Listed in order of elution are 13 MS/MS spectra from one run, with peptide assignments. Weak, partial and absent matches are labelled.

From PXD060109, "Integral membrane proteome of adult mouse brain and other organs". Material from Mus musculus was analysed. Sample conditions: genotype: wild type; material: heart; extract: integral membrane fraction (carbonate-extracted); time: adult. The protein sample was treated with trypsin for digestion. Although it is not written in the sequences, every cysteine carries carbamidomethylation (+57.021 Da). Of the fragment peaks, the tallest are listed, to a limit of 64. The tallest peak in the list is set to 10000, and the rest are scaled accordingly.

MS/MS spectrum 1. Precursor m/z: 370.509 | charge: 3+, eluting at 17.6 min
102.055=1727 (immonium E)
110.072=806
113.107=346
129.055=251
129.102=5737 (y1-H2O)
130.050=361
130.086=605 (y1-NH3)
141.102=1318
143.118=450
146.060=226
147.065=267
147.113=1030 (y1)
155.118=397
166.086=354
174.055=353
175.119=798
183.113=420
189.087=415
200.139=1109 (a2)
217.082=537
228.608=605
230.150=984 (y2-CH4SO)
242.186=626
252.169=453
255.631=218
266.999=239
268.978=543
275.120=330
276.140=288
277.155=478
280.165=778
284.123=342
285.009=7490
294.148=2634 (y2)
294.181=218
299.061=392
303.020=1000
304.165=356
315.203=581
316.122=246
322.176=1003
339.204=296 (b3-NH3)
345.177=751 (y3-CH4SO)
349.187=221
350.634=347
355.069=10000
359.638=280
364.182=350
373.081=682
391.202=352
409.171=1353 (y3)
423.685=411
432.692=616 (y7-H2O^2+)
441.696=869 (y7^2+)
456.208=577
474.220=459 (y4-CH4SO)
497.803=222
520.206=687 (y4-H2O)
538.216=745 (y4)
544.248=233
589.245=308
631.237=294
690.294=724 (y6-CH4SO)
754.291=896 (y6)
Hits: {"NLKSEEDM[Oxidation]K": 0.99}
Chemical formula: C44H76N12O19S
Calculated monoisotopic mass: 1108.5070 Da
Share of listed intensity explained: 36%
Bond coverage: 6 of 8
Protein match: Myoglobin (Mb, P04247)

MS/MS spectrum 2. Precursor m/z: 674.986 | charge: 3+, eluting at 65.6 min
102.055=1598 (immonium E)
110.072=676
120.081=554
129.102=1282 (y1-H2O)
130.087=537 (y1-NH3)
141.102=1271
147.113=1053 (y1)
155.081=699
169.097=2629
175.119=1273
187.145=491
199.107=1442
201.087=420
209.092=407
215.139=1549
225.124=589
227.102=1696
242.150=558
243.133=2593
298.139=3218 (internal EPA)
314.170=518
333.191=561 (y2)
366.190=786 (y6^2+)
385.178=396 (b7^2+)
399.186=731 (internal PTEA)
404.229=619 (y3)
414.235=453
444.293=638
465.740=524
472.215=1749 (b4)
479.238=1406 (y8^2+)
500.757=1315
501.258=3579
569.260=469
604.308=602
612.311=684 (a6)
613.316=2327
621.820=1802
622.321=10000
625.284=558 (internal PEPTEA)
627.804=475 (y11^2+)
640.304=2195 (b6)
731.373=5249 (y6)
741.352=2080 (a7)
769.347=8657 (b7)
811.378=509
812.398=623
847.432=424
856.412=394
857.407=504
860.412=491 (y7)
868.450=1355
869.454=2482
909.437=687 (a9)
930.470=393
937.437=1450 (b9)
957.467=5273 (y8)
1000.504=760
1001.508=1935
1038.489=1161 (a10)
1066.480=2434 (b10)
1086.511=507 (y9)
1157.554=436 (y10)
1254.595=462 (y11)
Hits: {"RGEEPAEPAEPEPTEAWK": 0.99}
Chemical formula: C88H131N23O32
Calculated monoisotopic mass: 2021.9330 Da
Share of listed intensity explained: 49%
Bond coverage: 11 of 17
Protein match: Protein 4.1 (Epb41, P48193)

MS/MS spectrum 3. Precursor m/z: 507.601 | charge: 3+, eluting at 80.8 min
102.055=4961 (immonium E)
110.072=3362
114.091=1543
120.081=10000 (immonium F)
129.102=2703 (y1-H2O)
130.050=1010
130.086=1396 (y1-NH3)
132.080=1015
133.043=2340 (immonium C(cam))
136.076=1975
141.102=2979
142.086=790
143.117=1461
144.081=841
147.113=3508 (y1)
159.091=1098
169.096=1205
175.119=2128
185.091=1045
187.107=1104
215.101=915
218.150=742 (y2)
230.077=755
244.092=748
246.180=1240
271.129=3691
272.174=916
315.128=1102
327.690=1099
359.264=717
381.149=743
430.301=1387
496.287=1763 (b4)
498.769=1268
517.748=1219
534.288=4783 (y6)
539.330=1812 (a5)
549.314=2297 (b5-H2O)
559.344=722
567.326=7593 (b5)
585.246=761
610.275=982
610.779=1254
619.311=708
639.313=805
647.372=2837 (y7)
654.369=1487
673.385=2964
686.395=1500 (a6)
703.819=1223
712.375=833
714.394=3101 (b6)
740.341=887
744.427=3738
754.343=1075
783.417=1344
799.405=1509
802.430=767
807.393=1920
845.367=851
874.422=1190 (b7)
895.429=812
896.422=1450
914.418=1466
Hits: {"REPLAFCLGTSAAK": 0.99}
Chemical formula: C66H109N19O20S
Calculated monoisotopic mass: 1519.7817 Da
Share of listed intensity explained: 45%
Bond coverage: 7 of 13
Protein match: Long-chain fatty acid transport protein 1 (Slc27a1, Q60714)

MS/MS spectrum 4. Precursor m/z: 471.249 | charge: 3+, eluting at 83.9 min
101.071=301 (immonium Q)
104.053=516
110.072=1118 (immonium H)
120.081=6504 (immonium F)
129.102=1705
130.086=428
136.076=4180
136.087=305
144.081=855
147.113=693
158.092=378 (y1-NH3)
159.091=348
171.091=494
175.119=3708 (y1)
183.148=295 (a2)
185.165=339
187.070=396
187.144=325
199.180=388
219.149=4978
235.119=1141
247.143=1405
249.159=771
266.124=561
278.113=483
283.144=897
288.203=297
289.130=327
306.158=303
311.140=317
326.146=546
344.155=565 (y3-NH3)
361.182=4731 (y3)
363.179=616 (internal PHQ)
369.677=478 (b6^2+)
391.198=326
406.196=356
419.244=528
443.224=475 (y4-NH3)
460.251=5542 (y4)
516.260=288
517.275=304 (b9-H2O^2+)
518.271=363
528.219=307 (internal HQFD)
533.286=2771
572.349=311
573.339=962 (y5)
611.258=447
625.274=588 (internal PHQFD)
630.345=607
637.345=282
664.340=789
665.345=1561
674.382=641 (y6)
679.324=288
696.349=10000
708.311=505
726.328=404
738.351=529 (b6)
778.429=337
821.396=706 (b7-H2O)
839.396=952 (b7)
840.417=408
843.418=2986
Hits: {"LPHQFDTLVGER": 0.90}
Chemical formula: C63H98N18O19
Calculated monoisotopic mass: 1410.7256 Da
Share of listed intensity explained: 39%
Bond coverage: 5 of 11
Likely co-fragmented peptide: VFYNIMR, 2+, precursor 471.75. Ions: 247.143 b2; 306.158 y2; 419.244 y3; 533.286 y4; 696.349 y5; 843.418 y6

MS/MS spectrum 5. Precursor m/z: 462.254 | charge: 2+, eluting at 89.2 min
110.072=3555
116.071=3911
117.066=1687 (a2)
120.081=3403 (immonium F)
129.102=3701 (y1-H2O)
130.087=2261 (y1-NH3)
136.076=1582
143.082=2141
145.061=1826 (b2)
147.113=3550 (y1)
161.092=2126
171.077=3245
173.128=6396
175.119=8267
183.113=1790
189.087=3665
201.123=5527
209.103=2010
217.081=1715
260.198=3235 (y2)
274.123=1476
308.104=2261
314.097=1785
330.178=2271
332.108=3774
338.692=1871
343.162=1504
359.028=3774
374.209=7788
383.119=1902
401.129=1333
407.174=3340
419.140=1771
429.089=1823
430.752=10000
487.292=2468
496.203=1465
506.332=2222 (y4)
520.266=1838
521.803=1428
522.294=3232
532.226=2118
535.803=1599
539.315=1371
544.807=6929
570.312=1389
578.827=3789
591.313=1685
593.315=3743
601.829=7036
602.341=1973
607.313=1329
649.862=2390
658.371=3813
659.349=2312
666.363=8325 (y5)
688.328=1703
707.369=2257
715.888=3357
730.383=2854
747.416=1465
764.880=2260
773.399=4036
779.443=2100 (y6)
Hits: {"GSLCFVLK": 0.90}
Chemical formula: C42H70N10O11S
Calculated monoisotopic mass: 922.4946 Da
Share of listed intensity explained: 17%
Bond coverage: 5 of 7
Protein match: Isoform Mu7 of Ankyrin-1 (Ank1, Q02357-7)

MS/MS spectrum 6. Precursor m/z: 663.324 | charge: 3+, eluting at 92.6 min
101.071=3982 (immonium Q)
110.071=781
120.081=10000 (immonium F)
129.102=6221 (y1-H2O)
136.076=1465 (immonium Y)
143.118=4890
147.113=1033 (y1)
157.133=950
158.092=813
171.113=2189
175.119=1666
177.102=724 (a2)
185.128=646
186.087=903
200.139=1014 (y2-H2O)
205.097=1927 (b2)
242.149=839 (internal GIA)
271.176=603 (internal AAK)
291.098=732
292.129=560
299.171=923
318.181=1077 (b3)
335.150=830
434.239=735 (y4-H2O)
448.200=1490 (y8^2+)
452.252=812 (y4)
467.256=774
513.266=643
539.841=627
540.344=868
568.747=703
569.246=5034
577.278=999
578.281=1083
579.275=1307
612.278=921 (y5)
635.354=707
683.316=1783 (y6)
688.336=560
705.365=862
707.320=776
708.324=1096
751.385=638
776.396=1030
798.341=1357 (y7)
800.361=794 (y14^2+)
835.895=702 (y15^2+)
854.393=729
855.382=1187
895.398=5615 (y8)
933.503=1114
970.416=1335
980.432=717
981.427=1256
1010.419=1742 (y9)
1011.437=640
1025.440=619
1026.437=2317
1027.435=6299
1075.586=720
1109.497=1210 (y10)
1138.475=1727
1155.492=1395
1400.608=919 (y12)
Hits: {"FGIAAKYQVDPDACFSAK": 0.99}
Chemical formula: C90H134N22O27S
Calculated monoisotopic mass: 1986.9509 Da
Share of listed intensity explained: 47%
Bond coverage: 12 of 17
Protein match: Non-selective voltage-gated ion channel VDAC1 (Vdac1, Q60932)

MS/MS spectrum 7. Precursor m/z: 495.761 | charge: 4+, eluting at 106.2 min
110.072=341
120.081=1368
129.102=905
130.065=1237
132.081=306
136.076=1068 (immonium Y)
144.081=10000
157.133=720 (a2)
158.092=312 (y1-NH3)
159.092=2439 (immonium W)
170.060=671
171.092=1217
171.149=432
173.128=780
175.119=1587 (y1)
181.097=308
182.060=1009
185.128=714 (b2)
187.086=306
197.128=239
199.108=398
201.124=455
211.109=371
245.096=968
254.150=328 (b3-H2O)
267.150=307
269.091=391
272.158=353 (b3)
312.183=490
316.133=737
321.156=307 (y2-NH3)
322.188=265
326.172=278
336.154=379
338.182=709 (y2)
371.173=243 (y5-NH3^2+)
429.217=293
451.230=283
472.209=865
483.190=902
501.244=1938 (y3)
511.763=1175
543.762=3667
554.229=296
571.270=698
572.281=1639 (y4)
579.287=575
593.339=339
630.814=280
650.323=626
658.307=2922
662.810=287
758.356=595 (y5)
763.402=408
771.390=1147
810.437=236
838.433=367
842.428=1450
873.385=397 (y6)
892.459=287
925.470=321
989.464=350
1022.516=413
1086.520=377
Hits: {"LASLSEKPPAIDWAYYR": 0.99}
Chemical formula: C93H138N22O26
Calculated monoisotopic mass: 1979.0153 Da
Share of listed intensity explained: 24%
Bond coverage: 8 of 16
Protein match: ATP synthase peripheral stalk subunit d, mitochondrial (Atp5pd, Q9DCX2)

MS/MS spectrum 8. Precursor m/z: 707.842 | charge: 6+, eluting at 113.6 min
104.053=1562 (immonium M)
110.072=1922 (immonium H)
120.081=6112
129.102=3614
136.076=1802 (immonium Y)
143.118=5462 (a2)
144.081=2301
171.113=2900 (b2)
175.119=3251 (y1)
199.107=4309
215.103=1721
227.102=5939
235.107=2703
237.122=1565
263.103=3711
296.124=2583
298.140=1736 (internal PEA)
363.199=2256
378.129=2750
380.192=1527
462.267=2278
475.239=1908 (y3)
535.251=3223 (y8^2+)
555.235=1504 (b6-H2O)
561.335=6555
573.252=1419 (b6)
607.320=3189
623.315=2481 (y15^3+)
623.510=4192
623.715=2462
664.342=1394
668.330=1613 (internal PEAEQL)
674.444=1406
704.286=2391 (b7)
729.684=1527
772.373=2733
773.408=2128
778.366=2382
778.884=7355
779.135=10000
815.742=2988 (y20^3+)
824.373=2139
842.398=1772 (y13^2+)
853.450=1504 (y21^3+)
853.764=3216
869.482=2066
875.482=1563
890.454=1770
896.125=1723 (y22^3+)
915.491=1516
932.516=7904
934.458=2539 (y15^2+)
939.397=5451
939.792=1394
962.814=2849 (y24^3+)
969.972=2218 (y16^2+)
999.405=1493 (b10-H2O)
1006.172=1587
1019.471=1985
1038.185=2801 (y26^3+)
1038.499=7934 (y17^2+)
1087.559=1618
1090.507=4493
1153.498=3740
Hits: {"AVASEDMPESLPEAEQLLQQHAAIKEEIDAHRDDYHR": 0.90}
Chemical formula: C180H281N53O64S
Calculated monoisotopic mass: 4241.0084 Da
Share of listed intensity explained: 32%
Bond coverage: 15 of 36
Protein match: Spectrin beta chain, erythrocytic (Sptb, P15508)

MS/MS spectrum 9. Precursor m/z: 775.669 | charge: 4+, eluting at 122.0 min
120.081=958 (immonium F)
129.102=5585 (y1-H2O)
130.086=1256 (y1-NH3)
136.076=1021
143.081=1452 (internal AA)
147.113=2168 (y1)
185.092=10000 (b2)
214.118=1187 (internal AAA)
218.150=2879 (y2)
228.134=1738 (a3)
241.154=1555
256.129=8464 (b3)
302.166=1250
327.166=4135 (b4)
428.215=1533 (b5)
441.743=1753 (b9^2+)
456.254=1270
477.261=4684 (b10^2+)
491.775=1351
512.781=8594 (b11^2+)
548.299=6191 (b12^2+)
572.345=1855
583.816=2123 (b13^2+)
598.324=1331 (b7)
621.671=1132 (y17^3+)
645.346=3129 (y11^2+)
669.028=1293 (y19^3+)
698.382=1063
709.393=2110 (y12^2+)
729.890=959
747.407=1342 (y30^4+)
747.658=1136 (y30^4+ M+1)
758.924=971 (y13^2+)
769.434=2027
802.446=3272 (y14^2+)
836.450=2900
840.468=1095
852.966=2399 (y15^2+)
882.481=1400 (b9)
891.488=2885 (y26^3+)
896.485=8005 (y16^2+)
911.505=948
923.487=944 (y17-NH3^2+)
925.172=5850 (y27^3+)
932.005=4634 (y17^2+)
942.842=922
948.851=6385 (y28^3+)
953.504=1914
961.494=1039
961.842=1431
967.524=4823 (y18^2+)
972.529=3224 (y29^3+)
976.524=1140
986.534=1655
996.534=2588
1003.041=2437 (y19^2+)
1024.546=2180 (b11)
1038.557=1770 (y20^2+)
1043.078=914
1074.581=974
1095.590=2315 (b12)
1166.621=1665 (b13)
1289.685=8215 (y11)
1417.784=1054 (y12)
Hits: {"[Acetyl]-AAAATGLRQAAAAAASTSVKPIFSRDLNEAK": 0.99}
Chemical formula: C133H223N41O44
Calculated monoisotopic mass: 3098.6473 Da
Share of listed intensity explained: 82%
Bond coverage: 20 of 30
Protein match: NADH dehydrogenase [ubiquinone] 1 alpha subcomplex subunit 6 (Ndufa6, Q9CQZ5)

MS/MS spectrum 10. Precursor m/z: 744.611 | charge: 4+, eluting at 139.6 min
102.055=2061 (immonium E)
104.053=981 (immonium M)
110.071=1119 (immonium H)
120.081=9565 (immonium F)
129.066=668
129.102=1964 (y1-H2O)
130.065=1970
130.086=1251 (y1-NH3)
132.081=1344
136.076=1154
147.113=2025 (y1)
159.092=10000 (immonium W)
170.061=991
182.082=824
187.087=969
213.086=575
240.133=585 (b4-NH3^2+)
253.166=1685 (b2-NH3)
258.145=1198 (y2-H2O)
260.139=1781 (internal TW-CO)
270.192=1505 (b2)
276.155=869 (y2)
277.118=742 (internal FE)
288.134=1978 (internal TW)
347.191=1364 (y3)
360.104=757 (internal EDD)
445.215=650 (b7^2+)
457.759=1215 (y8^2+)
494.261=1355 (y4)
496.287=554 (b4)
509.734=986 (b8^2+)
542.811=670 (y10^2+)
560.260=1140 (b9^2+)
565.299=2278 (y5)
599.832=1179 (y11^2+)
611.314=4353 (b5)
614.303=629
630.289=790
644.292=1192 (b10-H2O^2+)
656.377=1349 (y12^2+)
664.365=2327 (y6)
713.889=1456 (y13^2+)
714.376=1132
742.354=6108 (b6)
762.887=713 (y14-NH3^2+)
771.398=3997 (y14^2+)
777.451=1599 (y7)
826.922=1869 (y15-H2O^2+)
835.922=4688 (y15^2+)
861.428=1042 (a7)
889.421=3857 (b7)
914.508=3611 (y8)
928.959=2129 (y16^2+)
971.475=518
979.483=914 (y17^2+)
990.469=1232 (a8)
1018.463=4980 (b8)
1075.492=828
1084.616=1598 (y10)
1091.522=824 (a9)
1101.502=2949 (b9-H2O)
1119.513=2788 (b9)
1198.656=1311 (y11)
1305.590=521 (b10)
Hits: {"LRPEDMFETWEDDLNGIHIVAFAEK": 0.99}
Chemical formula: C134H199N33O42S
Calculated monoisotopic mass: 2974.4171 Da
Share of listed intensity explained: 90%
Bond coverage: 21 of 24
Protein match: Calsequestrin-2 (Casq2, O09161)

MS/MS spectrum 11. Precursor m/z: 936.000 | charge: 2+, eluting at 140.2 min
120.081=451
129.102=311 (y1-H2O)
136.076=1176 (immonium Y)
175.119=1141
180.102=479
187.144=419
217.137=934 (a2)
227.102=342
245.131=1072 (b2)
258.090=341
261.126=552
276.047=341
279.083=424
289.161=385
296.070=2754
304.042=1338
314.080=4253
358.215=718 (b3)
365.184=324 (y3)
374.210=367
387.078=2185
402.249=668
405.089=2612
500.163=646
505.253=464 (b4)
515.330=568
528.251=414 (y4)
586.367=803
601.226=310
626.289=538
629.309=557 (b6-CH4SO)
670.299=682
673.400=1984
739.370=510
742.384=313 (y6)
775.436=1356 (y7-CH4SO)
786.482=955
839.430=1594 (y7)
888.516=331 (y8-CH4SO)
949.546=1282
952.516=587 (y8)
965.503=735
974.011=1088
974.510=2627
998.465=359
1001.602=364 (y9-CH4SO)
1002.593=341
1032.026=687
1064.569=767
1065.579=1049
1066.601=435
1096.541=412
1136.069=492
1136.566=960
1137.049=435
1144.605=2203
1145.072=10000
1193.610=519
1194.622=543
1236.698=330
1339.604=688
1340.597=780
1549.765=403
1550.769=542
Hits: {"MLLM[Oxidation]MGLLLPLTYAM[Oxidation]K": 0.75, "MLLMM[Oxidation]GLLLPLTYAM[Oxidation]K": 0.10, "something unlisted": 0.15}
The doubt is over which residue is modified.
Protein match: Cytochrome c1, heme protein, mitochondrial (Cyc1, Q9D0M3)

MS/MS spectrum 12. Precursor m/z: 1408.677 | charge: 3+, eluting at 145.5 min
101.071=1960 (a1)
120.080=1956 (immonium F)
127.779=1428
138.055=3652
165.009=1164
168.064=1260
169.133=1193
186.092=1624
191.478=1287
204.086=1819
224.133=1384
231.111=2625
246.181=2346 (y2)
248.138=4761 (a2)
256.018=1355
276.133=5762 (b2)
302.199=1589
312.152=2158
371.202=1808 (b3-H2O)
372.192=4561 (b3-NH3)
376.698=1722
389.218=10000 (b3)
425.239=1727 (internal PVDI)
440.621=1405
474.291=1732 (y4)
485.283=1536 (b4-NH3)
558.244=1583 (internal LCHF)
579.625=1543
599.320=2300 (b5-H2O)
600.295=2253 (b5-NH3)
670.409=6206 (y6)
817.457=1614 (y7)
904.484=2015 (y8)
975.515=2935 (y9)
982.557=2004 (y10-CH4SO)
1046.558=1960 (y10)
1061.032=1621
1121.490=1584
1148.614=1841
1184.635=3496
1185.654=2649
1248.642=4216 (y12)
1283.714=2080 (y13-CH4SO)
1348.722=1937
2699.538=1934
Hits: {"QFLLDSGYFSDNILCHFCASMISGLVTTAASM[Oxidation]PVDIVK": 0.90}
Chemical formula: C187H291N45O58S4
Calculated monoisotopic mass: 4223.0087 Da
Share of listed intensity explained: 61%
Bond coverage: 10 of 37
Protein match: Mitochondrial 2-oxoglutarate/malate carrier protein (Slc25a11, Q9CR62)

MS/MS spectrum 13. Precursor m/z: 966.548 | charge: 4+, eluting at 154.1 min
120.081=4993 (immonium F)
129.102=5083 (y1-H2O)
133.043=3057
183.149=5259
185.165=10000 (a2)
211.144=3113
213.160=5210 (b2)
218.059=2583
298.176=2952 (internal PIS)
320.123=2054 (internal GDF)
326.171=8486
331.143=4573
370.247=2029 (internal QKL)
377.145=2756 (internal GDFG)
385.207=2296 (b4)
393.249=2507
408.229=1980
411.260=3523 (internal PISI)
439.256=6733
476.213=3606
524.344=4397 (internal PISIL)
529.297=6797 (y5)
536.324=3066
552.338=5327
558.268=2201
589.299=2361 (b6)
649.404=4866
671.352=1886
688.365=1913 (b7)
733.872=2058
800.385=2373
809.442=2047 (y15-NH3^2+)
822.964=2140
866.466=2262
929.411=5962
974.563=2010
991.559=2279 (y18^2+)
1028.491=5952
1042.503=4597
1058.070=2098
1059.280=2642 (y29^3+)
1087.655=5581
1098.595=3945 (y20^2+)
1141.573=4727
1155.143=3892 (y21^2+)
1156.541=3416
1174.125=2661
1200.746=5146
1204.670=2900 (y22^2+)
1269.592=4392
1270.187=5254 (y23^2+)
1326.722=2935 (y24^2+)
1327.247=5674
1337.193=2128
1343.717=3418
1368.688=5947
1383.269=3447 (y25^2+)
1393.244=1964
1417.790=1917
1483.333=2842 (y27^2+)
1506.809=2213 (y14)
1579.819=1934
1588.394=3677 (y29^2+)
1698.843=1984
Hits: {"VIGDFGVPISILIMVLVDSFIKGTYTQKLSVPDGLK": 0.90}
Chemical formula: C181H296N40O50S
Calculated monoisotopic mass: 3862.1570 Da
Share of listed intensity explained: 40%
Bond coverage: 14 of 35
Protein match: Band 3 anion transport protein (Slc4a1, P04919)